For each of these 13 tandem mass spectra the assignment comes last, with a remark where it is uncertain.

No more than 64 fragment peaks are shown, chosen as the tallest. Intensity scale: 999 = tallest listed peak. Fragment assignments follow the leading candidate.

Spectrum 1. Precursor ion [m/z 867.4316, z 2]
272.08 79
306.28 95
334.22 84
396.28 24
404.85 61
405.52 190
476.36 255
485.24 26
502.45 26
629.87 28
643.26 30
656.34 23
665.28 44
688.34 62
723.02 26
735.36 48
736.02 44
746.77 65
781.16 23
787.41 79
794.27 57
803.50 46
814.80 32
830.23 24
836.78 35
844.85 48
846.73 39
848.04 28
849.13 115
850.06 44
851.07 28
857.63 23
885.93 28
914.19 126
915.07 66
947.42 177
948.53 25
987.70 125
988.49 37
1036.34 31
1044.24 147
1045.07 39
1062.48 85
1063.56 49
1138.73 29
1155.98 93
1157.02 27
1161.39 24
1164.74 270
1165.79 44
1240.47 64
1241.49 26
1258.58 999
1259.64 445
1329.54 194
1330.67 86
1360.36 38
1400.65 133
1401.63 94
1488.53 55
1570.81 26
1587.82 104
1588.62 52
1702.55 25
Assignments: 1258.58 [y11], 1259.64 [y11 M+1], 476.36 [b4], 1329.54 [y12], 947.42 [y8], 1400.65 [y13], 1587.82 [b14], 306.28 [a2], 1401.63 [y13 M+1], 1330.67 [y12 M+1], 1062.48 [y9], 334.22 [b2], 787.41 [b7], 688.34 [y5], 1488.53 [b13], 1588.62 [b14 M+1], 1063.56 [y9 M+1], 803.50 [y6], 665.28 [y12^2], 629.87 [y11^2], 1570.81 [b14-NH3], 485.24 [y4-NH3], 948.53 [y8 M+1], 656.34 [y12-H2O^2]
Peptide call: [+57.0215]-LYAAPVDGSDWQQVK (70%); else something unlisted (30%)

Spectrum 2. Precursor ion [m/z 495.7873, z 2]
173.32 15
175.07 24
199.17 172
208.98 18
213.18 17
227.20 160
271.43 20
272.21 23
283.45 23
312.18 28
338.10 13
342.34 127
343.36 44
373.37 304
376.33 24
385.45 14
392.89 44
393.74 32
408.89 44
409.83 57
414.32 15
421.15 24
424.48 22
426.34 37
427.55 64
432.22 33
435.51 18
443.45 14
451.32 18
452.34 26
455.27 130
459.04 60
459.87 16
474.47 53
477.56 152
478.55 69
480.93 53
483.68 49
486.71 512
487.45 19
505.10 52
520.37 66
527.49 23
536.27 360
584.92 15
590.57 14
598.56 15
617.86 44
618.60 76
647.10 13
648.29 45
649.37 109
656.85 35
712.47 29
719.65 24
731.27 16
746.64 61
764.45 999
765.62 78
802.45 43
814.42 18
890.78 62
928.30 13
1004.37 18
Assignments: 764.45 [y6], 486.71 [parent-H2O^2], 536.27 [y4], 373.37 [y3], 199.17 [a2], 227.20 [b2], 455.27 [b4], 342.34 [b3], 649.37 [y5], 765.62 [y6 M+1], 175.07 [y1], 272.21 [y2]
Peptide call: LIDLYTPR (99%)

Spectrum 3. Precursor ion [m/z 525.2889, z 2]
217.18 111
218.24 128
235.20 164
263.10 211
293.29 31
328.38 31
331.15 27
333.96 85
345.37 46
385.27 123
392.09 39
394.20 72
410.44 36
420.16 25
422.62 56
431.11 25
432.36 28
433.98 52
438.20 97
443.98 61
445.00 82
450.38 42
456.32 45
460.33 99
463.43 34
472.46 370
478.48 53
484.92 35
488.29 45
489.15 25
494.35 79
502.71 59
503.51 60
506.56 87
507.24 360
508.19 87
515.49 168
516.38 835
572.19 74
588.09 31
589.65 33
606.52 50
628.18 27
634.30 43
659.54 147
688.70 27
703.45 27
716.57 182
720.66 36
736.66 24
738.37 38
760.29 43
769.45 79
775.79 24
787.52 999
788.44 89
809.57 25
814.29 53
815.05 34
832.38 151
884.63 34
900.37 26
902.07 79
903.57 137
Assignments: 787.52 [y8], 516.38 [parent-H2O^2], 263.10 [b2], 716.57 [y7], 235.20 [a2], 832.38 [b8], 659.54 [y6], 903.57 [b9], 218.24 [y2], 385.27 [y8-H2O^2], 460.33 [b5-H2O], 788.44 [y8 M+1], 333.96 [b3], 769.45 [y8-H2O], 331.15 [y3]
Peptide call: FDAGSQIIAK (99%)

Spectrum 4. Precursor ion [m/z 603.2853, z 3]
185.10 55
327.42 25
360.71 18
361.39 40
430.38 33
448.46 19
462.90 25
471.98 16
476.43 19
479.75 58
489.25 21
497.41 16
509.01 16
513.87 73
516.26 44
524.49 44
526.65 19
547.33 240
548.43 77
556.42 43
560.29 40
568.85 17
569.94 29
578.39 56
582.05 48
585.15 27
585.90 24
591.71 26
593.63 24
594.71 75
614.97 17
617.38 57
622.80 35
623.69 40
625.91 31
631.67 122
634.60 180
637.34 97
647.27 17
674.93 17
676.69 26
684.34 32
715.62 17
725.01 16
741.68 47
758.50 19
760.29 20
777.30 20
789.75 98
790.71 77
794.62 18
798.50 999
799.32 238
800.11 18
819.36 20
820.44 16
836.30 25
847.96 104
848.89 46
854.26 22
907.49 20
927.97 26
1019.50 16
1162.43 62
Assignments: 798.50 [y14^2], 547.33 [y5], 634.60 [y11^2], 631.67 [b11^2], 847.96 [y15^2], 789.75 [y14-H2O^2 or y14-NH3^2], 637.34 [b6-NH3], 548.43 [y5 M+1], 513.87 [y9^2], 1162.43 [b10], 582.05 [b10^2], 361.39 [y3], 760.29 [y7]
Peptide call: LVDNVLQEDNVADGER + a sodium ion in place of a proton (+21.982 Da) (site open) (90%)

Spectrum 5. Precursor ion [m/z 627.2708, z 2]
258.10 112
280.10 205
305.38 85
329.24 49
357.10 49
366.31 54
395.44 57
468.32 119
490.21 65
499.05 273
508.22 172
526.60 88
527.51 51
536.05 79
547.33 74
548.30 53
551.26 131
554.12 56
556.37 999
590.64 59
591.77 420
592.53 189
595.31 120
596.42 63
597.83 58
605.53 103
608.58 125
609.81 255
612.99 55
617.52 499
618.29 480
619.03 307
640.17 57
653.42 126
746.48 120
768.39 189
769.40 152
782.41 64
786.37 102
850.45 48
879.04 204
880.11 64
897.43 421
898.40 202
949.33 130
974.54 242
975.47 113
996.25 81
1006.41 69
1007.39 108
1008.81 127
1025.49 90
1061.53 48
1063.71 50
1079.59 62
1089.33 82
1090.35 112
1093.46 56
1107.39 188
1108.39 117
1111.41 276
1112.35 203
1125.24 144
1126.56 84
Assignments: 556.37 [y9^2], 897.43 [y7], 591.77 [y10^2], 1111.41 [y9], 1112.35 [y9 M+1], 898.40 [y7 M+1], 1107.39 [b10], 508.22 [b5], 949.33 [b8], 468.32 [y4], 1108.39 [b10 M+1], 258.10 [b3], 786.37 [b7], 1089.33 [b10-H2O], 547.33 [y9-H2O^2], 1006.41 [b9], 490.21 [b5-H2O], 1093.46 [y9-H2O], 329.24 [a4], 357.10 [b4]
Peptide call: AADVEDYYGTK plus a sodium ion in place of a proton (+21.982 Da), site not determined (90%)

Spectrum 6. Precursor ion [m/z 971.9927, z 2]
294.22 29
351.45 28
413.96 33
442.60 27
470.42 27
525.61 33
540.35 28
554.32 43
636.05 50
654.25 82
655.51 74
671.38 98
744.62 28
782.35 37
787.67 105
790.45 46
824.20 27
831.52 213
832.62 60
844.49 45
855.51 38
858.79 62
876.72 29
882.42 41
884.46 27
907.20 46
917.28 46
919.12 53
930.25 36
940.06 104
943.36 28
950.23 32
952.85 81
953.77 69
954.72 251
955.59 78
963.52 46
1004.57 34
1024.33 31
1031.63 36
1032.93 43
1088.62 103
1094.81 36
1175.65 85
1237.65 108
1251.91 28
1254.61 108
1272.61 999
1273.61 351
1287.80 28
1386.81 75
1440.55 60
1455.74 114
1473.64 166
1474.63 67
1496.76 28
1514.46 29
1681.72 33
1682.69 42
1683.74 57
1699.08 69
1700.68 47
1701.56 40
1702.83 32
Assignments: 1272.61 [y14], 1273.61 [y14 M+1], 831.52 [y9], 1473.64 [y16], 1455.74 [y16-H2O], 1254.61 [y14-H2O], 1088.62 [y12], 671.38 [b6], 1175.65 [y13], 654.25 [b6-NH3], 1386.81 [y15], 1474.63 [y16 M+1], 832.62 [y9 M+1], 855.51 [b8], 1031.63 [y11], 1496.76 [b16-NH3], 540.35 [b5-NH3], 470.42 [b4], 884.46 [a9]
Peptide call: IQQ[+0.9840]VSNPSGTVSSGGLGEPK (55%); else IQ[+0.9840]QVSNPSGTVSSGGLGEPK (40%)
The peaks do not settle the modification site.

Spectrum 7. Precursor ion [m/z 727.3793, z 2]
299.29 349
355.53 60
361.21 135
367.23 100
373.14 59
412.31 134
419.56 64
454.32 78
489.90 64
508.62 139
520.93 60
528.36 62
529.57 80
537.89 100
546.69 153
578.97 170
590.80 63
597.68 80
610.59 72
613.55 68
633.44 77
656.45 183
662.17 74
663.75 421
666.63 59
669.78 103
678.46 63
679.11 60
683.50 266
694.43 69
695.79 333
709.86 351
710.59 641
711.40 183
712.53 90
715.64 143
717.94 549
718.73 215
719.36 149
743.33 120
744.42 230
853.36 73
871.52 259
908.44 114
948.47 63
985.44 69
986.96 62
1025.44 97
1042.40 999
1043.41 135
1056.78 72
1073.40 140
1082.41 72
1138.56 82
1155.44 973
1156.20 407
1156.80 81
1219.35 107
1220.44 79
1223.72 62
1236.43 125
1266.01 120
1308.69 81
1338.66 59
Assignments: 1042.40 [y9], 1155.44 [y10], 717.94 [parent-H2O^2], 299.29 [b2], 683.50 [a6], 871.52 [y7], 656.45 [y5], 1073.40 [b9], 1043.41 [y9 M+1], 412.31 [b3], 1236.43 [b10], 743.33 [y6], 908.44 [b8-H2O], 1025.44 [y9-NH3], 1138.56 [y10-NH3], 853.36 [y7-H2O], 694.43 [b6-NH3], 985.44 [y8], 528.36 [y4]
Peptide call: [+57.0215]-LQLGNQSQFYAK (65%); else something unlisted (35%)

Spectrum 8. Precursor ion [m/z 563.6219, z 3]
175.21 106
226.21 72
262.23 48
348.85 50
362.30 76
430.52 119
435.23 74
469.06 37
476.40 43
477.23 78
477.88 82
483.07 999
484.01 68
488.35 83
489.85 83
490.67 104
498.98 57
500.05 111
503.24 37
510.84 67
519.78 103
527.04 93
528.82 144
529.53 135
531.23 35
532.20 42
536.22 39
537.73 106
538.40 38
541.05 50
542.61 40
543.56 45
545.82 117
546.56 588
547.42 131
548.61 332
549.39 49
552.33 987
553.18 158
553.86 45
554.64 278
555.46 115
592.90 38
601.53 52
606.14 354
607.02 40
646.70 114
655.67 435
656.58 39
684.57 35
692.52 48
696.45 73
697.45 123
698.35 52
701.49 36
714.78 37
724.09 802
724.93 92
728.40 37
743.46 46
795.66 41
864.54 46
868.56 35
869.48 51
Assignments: 483.07 [y13^3], 724.09 [y13^2], 655.67 [y12^2], 606.14 [y11^2], 548.61 [y10^2], 430.52 [b12^3 or b8-H2O^2], 175.21 [y1], 488.35 [y4], 696.45 [y6], 701.49 [b13^2], 868.56 [y8]
Peptide call: NQHVNVQ[+0.9840]GDHASIIR (45%); else NQHVN[+0.9840]VQGDHASIIR (10%); else something unlisted (45%)
The peaks do not settle the modification site.

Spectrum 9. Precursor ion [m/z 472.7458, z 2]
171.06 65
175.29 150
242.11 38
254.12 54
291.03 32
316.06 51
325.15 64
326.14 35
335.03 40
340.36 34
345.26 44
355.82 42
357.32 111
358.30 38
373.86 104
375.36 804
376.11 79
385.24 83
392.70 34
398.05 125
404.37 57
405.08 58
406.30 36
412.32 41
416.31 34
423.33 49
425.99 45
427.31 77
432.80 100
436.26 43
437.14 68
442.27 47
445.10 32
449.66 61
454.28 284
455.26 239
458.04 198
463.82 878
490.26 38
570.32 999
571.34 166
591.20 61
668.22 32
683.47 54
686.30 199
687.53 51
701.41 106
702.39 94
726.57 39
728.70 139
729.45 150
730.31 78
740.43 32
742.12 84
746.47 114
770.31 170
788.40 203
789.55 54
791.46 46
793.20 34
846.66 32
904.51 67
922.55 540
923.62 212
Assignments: 570.32 [b5], 463.82 [parent-H2O^2], 375.36 [y3], 770.31 [b7], 571.34 [b5 M+1], 729.45 [y6-NH3], 175.29 [y1], 746.47 [y6], 357.32 [y3-H2O], 373.86 [y6^2], 730.31 [y6-NH3 M+1], 683.47 [b6]
Peptide call: VVSFDISR, carrying a sodium ion in place of a proton (+21.982 Da) at an undetermined site (90%)

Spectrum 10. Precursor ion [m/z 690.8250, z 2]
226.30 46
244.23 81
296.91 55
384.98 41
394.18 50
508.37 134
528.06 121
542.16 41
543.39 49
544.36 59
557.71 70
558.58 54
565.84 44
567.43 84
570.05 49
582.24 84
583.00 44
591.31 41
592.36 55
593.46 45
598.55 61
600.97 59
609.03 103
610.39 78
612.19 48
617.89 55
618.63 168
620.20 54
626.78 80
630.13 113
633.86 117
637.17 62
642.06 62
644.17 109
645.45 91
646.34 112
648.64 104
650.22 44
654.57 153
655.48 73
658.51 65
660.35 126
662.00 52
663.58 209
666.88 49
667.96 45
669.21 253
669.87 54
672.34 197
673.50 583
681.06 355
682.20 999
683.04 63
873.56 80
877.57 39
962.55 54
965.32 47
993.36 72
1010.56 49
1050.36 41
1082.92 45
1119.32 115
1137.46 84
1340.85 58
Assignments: 508.37 [b6], 1137.46 [b13], 244.23 [y2], 873.56 [y9], 1010.56 [y10], 226.30 [y2-H2O]
Peptide call: GQAGGDSSTPIGSPK, carrying a sodium ion in place of a proton (+21.982 Da) at an undetermined site (90%)

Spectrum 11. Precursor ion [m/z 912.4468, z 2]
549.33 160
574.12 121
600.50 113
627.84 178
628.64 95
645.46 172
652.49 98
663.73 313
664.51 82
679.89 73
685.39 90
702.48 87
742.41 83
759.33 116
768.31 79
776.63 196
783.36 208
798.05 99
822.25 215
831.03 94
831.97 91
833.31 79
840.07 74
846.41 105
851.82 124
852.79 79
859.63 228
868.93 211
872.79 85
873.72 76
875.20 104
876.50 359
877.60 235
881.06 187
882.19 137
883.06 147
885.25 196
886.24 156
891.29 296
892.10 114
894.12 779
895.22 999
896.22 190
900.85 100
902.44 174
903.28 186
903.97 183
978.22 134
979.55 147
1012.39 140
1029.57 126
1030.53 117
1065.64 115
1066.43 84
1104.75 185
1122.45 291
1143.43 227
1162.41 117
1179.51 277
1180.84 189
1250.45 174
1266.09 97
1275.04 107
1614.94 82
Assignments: 663.73 [y5], 1179.51 [y11], 859.63 [y7-H2O], 776.63 [y6], 1104.75 [y10-H2O], 645.46 [b7], 549.33 [y4], 1065.64 [y9], 846.41 [b10], 702.48 [b8]
Peptide call: [+57.0215]-VSTSAAAGGSTTLNDTWK (70%); else something unlisted (30%)

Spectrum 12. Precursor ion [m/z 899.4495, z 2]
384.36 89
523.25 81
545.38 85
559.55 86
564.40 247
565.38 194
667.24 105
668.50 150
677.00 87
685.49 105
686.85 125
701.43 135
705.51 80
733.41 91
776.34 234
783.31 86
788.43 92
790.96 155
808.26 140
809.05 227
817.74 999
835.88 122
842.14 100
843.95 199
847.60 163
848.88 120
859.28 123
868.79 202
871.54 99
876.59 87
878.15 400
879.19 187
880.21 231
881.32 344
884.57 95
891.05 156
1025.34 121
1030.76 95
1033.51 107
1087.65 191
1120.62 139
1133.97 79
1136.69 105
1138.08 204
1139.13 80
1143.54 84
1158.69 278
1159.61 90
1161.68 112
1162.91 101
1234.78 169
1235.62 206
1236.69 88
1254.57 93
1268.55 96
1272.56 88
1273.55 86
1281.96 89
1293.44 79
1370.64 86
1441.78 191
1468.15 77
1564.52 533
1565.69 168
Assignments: 1158.69 [y11], 564.40 [y5], 1441.78 [y14], 1087.65 [y10], 1234.78 [b13], 701.43 [y6], 788.43 [y7], 1159.61 [y11 M+1]
Peptide call: AGEVAVLASVLSDSQDSK + a sodium ion in place of a proton (+21.982 Da) (site open) (90%)

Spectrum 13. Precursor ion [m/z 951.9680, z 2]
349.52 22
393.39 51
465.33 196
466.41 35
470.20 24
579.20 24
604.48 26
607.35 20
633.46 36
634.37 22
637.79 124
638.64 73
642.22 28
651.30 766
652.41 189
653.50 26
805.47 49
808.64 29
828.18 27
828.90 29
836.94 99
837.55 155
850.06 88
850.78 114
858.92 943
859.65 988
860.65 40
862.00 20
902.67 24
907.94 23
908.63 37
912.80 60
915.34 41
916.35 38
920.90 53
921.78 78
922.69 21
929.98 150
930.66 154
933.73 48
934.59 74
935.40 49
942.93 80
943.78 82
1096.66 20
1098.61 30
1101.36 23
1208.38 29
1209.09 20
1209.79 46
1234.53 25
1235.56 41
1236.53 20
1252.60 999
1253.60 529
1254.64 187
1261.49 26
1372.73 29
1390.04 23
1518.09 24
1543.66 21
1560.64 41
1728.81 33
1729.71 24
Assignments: 1252.60 [y11], 858.92 [y15^2], 651.30 [b6], 1253.60 [y11 M+1], 652.41 [b6 M+1], 850.06 [y15-H2O^2], 943.78 [parent-NH3^2], 942.93 [parent-H2O^2], 805.47 [y7], 1560.64 [b14], 1235.56 [y11-NH3], 915.34 [y8-H2O], 633.46 [b6-H2O], 1728.81 [b16], 1098.61 [b10], 1372.73 [y12-NH3], 808.64 [y14^2], 642.22 [y6], 1261.49 [b11], 1234.53 [y11-H2O], 1729.71 [b16 M+1], 1543.66 [b14-NH3], 1096.66 [y9], 1236.53 [y11-NH3 M+1]
Peptide call: ADTLIDGVYQYPTTPAR with a sodium ion in place of a proton (+21.982 Da); the site is not settled (90%)

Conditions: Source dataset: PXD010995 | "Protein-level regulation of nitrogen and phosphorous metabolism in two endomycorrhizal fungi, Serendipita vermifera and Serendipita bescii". The sample was sourced from Serendipita vermifera MAFF 305830. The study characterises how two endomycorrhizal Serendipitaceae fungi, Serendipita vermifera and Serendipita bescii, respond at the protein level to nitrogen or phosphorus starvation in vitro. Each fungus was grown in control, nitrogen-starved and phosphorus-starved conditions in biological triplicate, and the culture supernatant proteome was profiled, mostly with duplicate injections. Proteins were subjected to digestion with trypsin. Fragment m/z values are accurate only to about 0.5.